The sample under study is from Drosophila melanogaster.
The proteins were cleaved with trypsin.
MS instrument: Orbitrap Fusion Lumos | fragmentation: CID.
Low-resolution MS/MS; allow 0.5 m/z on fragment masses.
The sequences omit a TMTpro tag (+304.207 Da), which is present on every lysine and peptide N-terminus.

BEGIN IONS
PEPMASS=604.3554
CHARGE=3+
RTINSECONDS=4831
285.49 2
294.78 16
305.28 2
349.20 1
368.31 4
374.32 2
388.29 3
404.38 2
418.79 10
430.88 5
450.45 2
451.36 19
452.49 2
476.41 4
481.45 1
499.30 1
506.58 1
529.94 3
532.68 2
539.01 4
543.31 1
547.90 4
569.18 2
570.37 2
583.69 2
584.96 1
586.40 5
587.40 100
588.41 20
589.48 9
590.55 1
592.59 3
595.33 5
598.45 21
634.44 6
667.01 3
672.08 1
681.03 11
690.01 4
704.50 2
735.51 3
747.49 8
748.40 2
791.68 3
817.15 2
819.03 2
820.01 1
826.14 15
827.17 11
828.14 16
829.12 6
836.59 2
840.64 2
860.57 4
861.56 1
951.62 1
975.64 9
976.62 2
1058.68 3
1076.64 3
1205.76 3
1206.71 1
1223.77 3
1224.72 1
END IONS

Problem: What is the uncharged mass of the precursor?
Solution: The neutral mass is 1810.044 Da, from (m/z − 1.00728) × 3.

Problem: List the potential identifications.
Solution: VTELLDTFHK
How sure: firm, 99%

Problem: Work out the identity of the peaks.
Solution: 598.45 is prec-H2O(3+), 588.41 is y2, 451.36 is y1, 294.78 is y2(2+), 681.03 is b9(2+), 418.79 is y4(2+), 975.64 is b6, 747.49 is b4, 634.44 is b3, 430.88 is b5(2+), 476.41 is y5(2+), 368.31 is y3(2+), 860.57 is b5, 539.01 is b7(2+), 1076.64 is b7, 735.51 is y3, 529.94 is b7-H2O(2+), 1205.76 is b8-H2O, 1058.68 is b7-H2O, 1223.77 is b8, 976.62 is b6 iso1, 704.50 is y9(2+), 748.40 is b4 iso1, 452.49 is y1 iso1, 1206.71 is b8-H2O iso1, 861.56 is b5 iso1, 1224.72 is b8 iso1

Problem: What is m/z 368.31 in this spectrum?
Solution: That's y3(2+) at m/z 368.31, in other words the last 3 residues (FHK), charge 2+.

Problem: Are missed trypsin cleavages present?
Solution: No, none.

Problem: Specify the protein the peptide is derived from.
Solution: Ankyrin 2, isoform U (Ank2, M9MRX4), residues 2004 to 2013.

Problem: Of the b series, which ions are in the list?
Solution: b3, b4, b5, b6, b7, b8 and b9.